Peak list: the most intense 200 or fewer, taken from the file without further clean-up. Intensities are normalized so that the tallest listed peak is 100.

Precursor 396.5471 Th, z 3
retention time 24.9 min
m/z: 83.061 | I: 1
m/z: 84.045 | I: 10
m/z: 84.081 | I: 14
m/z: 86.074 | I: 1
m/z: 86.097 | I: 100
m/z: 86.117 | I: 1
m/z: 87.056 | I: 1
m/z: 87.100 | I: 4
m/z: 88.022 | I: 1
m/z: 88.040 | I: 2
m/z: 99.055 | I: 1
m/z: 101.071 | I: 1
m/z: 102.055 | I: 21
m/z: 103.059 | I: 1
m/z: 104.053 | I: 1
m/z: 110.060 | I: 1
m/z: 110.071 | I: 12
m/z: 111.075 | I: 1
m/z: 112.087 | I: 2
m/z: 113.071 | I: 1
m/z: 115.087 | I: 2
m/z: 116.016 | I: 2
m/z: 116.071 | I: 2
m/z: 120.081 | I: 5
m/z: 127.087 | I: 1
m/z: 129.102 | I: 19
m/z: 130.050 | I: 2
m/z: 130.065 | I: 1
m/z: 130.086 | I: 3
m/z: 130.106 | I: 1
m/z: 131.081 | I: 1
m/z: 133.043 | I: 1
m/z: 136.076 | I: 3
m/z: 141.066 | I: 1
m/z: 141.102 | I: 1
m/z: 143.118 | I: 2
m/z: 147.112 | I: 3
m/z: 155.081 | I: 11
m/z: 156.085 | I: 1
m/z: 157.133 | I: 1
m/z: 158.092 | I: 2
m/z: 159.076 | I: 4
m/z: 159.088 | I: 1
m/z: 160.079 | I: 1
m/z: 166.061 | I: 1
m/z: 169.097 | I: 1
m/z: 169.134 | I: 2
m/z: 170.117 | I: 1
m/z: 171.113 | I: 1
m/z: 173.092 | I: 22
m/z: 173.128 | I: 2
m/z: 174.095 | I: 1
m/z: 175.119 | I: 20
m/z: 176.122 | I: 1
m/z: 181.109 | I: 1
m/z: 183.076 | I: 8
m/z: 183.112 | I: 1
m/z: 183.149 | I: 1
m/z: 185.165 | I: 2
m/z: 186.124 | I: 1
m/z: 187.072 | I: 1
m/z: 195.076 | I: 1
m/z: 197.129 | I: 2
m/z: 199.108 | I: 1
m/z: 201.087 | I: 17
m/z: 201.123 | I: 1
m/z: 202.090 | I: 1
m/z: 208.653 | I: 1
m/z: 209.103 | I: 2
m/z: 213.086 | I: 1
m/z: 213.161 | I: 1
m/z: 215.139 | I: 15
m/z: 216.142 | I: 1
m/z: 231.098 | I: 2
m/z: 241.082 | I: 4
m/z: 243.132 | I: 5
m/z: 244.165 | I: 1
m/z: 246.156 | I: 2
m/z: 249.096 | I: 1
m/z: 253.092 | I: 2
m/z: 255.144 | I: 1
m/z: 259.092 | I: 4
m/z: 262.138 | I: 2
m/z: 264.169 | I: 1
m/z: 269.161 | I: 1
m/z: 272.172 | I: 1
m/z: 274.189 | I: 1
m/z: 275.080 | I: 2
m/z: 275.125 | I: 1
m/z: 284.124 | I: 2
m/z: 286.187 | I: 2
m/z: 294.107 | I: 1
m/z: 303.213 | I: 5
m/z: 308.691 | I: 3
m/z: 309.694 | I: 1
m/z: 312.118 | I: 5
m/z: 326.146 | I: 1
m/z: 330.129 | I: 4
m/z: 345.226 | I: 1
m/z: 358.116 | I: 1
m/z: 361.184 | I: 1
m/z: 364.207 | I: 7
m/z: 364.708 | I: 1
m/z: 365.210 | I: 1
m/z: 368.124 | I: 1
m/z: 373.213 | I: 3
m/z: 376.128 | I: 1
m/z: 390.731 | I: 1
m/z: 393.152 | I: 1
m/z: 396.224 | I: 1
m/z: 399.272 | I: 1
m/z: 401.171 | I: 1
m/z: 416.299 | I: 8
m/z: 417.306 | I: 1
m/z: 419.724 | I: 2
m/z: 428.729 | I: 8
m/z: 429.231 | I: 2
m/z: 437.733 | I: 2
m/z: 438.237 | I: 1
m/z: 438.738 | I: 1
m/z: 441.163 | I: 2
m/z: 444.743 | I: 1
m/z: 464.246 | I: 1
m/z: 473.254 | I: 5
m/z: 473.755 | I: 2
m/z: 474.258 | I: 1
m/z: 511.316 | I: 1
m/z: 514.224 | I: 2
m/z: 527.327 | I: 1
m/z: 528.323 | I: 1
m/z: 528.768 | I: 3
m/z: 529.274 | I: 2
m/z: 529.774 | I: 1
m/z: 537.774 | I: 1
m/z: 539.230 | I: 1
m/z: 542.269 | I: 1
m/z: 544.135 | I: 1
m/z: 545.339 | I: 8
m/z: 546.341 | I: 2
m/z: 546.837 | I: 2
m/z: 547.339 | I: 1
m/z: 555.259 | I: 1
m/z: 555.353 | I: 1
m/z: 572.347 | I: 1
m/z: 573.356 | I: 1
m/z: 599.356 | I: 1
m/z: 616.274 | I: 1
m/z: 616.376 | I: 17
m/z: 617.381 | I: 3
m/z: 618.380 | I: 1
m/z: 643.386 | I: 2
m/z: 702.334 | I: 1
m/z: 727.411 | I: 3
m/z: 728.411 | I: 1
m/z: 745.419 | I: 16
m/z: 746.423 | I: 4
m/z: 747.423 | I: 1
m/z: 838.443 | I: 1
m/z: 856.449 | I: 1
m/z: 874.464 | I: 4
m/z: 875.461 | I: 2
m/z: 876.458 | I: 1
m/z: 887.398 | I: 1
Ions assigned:
ion	m/z
y1 +R	175.119
y2 +K	303.213
y3 +L	416.299
y3++	208.653
y4 +E	545.339
y5 +A	616.376
y5++	308.691
y6 +E	745.419
y6++	373.213
y7 +E	874.464
y7++	437.733
y8++ +A	473.254
y9++ +E	537.774
b2 +IE	243.132
y1-NH3	158.092
y2-NH3	286.187
y3-NH3	399.272
y4-H2O	527.327
y4-H2O++	264.169
y5-NH3	599.356
y6-H2O	727.411
y6-H2O++	364.207
y7-H2O	856.449
y7-H2O++	428.729
y8-H2O++	464.246
y9-H2O++	528.768
a2	215.139
int(EA-CO)	173.092
int(EA-H2O)	183.076
int(EA)	201.087
int(EE-CO)	231.098
int(EE-H2O)	241.082
int(EE)	259.092
int(EAE-H2O)	312.118
int(EAE)	330.129
imm E-H2O	84.045
imm K-NH3	84.081
imm L/I	86.097
imm E	102.055
imm R-NH3	112.087
imm L/I 13C	87.100
imm E 13C	103.059
int(EA-CO) 13C	174.095
y1 13C	176.122
int(EA) 13C	202.090
a2 13C	216.142
y6-H2O++ 13C	364.708
y6-H2O++ 13C2	365.210
y3 13C	417.306
y7-H2O++ 13C	429.231
y7++ 13C	438.237
y7++ 13C2	438.738
y8++ 13C	473.755
y8++ 13C2	474.258
y9-H2O++ 13C	529.274
y9-H2O++ 13C2	529.774
y4 13C	546.341
y5 13C	617.381
y5 13C2	618.380
y6-H2O 13C	728.411
y6 13C	746.423
y6 13C2	747.423
y7 13C	875.461
y7 13C2	876.458
Leading candidate: IEAEEAELKR [high]
Formula: C50H86N14O19
Calculated monoisotopic mass: 1186.6194 Da
Precursor error: +0.1 ppm
Matched intensity: 73%
Backbone bonds with an ion: 9 of 9

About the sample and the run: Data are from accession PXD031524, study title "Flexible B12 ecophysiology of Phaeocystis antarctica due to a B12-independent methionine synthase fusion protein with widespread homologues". organism=Phaeocystis antarctica. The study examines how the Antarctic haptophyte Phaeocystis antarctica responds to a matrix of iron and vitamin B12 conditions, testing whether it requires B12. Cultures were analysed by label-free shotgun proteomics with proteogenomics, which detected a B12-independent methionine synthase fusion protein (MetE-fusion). The peptides come from proteins digested with trypsin. Instrument for these spectra: Q Exactive.